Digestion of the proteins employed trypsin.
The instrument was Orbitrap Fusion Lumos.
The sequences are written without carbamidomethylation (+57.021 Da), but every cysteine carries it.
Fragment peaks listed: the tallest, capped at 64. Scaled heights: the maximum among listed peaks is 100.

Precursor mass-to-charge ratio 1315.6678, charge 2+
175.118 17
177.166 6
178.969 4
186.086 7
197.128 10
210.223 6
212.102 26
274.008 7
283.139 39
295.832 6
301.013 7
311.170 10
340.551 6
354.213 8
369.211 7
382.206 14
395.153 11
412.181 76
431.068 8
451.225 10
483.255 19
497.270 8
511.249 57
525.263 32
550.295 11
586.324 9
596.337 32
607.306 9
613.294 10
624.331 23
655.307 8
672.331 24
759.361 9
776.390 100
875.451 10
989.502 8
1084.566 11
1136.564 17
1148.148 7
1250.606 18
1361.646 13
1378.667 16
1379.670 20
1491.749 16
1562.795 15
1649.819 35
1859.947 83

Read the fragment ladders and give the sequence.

The precursor, m/z 1315.6678 with charge state 2+, has neutral mass 2629.321 Da.

y ladder from the C-terminus, baseline water + proton = 19.018:
y1 175.118: +156.100 = R
y3 451.225: +276.107 = a gap that could be E + F
y4 550.295: +99.070 = V
y6 776.390: +226.095 = a gap that could be E + P
y7 875.451: +99.061 = V
y8 989.502: +114.051 = N
y9 1136.564: +147.062 = F
y10 1250.606: +114.042 = N
y11 1378.667: +128.061 = Q
y12 1491.749: +113.082 = L/I
y13 1562.795: +71.046 = A
y14 1649.819: +87.024 = S
y16 1859.947: +210.128 = a gap that could be L/I + P
Subtract the last y ion from the whole peptide (MH+): 770.38 = unidentified residues

From the N-terminus, the b series, with one proton (1.007) as its origin:
b2 197.128: +196.121 = a gap that could be P + V
b3 311.170: +114.042 = N
b4 382.206: +71.036 = A
b5 511.249: +129.043 = E
b6 624.331: +113.082 = L/I

From b 624.331, y 1859.947 and the neutral mass: 147.06 = F

Putting the steps together: <gap 196.121>NAELF<gap 210.128>SALQNFNV<gap 226.095>V<gap 276.107>R. This is not a full sequence. Any L could be I.

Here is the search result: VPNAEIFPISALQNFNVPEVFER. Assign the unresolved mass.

196.121 Da is VP, whose residues add up to 196.121.
210.128 Da is PI, whose residues add up to 210.137.
226.095 Da is PE, whose residues add up to 226.095.
276.107 Da is FE, whose residues add up to 276.111.
The whole peptide comes to 2629.354 Da, against 2629.321 measured.

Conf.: very likely, 90%
Fragment ions:
  776.390 y6
  1859.947 y16
  412.181 int(PNAE)
  511.249 b5
  283.139 int(PNA)
  1649.819 y14
  596.337 a6
  525.263 int(PNAEI)
  212.102 int(PN)
  672.331 int(PNAEIF)
  624.331 b6
  1379.670 y11 isotope
  483.255 a5
  1250.606 y10
  175.118 y1
  1136.564 y9
  1378.667 y11
  1491.749 y12
  1562.795 y13
  382.206 b4
  1361.646 y11-NH3
  550.295 y4
  311.170 b3
  875.451 y7
  197.128 b2
  451.225 y3
  759.361 y6-NH3
  607.306 b6-NH3
  354.213 a4
  989.502 y8
  186.086 int(NA)
  369.211 int(PISA)